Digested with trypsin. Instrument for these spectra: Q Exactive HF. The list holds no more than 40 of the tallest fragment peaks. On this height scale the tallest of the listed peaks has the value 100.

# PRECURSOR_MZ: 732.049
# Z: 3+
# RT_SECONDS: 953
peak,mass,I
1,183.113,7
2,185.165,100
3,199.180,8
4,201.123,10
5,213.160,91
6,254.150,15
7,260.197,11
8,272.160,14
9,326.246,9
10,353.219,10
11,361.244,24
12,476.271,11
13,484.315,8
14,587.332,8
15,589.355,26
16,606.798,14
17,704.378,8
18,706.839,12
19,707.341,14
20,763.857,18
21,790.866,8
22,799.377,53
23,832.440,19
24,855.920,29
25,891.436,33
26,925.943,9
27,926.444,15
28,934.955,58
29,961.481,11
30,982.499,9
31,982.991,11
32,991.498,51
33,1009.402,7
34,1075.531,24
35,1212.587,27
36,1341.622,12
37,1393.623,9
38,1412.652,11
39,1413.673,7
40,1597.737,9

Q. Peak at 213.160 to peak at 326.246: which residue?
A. The gap is 113.086, which matches leucine or isoleucine (L/I), residue mass 113.084.

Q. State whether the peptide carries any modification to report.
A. The answer is no.

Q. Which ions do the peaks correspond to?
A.
* 260.197 = y2
* 361.244 = y3
* 476.271 = y4
* 589.355 = y5
* 704.378 = y6
* 832.440 = y8
* 961.481 = y9
* 1075.531 = y10
* 1212.587 = y11
* 606.798 = y11^2
* 1341.622 = y12
* 1412.652 = y13
* 706.839 = y13^2
* 763.857 = y14^2
* 1597.737 = y15
* 799.377 = y15^2
* 855.920 = y16^2
* 891.436 = y17^2
* 934.955 = y18^2
* 991.498 = y19^2
* 213.160 = b2
* 326.246 = b3
* 484.315 = b5
* 790.866 = y15-NH3^2
* 925.943 = y18-H2O^2
* 926.444 = y18-NH3^2
* 982.499 = y19-H2O^2
* 982.991 = y19-NH3^2
* 185.165 = a2
* 183.113 = LS-H2O internal
* 201.123 = LS internal
* 254.150 = LSA-H2O internal
* 272.160 = LSA internal
* 707.341 = y13^2 isotope

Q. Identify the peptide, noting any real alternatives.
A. VLLSAIANAEHNEGADIDTLK [99%]

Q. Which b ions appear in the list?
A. b2, b3 and b5.

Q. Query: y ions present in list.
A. y2, y3, y4, y5, y6, y8, y9, y10, y11, y12, y13, y14, y15, y16, y17, y18 and y19.

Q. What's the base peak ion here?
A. That's a2 at m/z 185.165, in other words the first 2 residues (VL), charge 1+, minus CO.